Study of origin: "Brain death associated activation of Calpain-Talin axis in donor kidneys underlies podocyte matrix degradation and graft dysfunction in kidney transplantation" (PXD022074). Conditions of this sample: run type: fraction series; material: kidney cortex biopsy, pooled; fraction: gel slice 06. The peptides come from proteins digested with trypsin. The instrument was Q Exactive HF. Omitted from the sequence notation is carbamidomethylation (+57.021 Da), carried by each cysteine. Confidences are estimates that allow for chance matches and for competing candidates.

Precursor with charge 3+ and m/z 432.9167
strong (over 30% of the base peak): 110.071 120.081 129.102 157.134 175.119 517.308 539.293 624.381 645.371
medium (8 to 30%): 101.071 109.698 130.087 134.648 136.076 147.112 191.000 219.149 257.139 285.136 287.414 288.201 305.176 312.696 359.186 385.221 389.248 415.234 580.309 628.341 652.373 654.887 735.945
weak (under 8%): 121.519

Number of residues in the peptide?
11 residues.

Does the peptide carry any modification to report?
No modifications to list.

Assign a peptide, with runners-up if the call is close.
LRDPGLQQTLR (confident)

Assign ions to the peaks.
175.119,y1
288.201,y2
389.248,y3
517.308,y4
645.371,y5
385.221,b3
539.293,b5
652.373,b6
628.341,y5-17
624.381,a6
101.071,immonium Q

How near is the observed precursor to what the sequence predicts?
Referenced to the computed m/z of 432.9176, the error is -2.1 ppm.